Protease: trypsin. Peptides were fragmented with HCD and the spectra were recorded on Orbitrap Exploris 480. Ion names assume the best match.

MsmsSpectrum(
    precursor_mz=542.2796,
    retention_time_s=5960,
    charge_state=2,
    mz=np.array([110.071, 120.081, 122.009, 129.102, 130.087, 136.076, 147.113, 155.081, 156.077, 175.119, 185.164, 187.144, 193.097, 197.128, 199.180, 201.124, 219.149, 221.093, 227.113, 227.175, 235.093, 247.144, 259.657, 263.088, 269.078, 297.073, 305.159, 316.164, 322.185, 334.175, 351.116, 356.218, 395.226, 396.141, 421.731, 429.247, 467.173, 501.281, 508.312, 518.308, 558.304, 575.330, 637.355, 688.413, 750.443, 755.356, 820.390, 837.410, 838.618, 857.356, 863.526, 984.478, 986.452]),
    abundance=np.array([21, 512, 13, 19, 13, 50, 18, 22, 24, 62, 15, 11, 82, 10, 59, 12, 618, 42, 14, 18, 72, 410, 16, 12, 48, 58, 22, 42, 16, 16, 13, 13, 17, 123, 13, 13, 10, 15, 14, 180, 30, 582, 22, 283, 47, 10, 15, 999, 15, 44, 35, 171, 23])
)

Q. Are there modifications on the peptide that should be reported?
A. Yes, this peptide carries methylthio (MMTS) blocking on C3.

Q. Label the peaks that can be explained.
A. y1+ at 175.119, y2+ at 322.185, y4+ at 518.308, y4++ at 259.657, y5+ at 575.330, y6+ at 688.413, y7+ at 837.410, y8+ at 984.478, b2+ at 247.144, b3+ at 396.141, y2-NH3+ at 305.159, y4-NH3+ at 501.281, y5-NH3+ at 558.304, y7-NH3+ at 820.390, a2+ at 219.149, internal-GP at 155.081, internal-PV at 197.128, internal-C(+45.99)I-CO at 235.093, internal-C(+45.99)I at 263.088, internal-FC(+45.99)-CO at 269.078, internal-FC(+45.99) at 297.073, immonium F at 120.081

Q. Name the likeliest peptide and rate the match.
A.
1. VFC(+45.99)IGPVFR | 0.99

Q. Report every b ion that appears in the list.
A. b2 and b3.

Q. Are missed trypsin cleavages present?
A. No.

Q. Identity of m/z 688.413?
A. m/z 688.413 = y6+; the last 6 residues (IGPVFR), charge 1+.